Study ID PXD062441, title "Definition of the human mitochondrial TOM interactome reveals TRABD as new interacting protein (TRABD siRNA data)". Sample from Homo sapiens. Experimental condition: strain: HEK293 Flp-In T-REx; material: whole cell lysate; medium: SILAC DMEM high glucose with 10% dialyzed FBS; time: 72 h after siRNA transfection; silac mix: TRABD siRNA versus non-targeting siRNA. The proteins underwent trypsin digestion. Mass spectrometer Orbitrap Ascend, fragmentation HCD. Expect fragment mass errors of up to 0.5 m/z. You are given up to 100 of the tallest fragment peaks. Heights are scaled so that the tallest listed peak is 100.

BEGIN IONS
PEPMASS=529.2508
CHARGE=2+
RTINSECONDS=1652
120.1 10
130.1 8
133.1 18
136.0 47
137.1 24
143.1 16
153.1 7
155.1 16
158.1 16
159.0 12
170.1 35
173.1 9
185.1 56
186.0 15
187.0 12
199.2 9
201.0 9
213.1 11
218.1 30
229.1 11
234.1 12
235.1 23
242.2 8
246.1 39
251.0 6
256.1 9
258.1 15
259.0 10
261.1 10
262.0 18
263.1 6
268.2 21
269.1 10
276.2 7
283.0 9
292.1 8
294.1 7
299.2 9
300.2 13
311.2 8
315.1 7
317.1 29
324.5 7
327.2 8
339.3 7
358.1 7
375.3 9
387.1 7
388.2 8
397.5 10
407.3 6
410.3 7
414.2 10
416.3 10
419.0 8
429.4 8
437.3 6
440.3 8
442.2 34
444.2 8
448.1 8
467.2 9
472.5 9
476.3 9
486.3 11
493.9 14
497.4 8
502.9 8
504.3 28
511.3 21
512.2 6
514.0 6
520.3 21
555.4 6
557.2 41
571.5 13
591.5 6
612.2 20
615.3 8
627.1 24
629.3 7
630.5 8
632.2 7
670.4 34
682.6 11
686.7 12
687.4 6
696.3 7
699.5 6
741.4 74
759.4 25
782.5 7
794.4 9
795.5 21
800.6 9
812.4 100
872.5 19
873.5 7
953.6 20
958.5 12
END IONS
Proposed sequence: NMAALDAADR(+10.01)
Probability: 99%
Alternatives: none close
Error: -2.6 ppm
Bond coverage: 8 of 9
Source protein: CDP-diacylglycerol--inositol 3-phosphatidyltransferase (CDIPT, O14735)
Protein positions: 200-209
Species: Homo sapiens
Neutral mass: 1056.487 Da
Fragment matches: {"y1": 185.1, "y2": 300.2, "y4": 442.2, "y5": 557.2, "y6": 670.4, "y7": 741.4, "y8": 812.4, "b2": 246.1, "b3": 317.1, "b4": 388.2, "b7": 687.4, "y8-H2O": 794.4, "b2-NH3": 229.1, "b3-H2O": 299.2, "a2": 218.1, "p-H2O++": 520.3}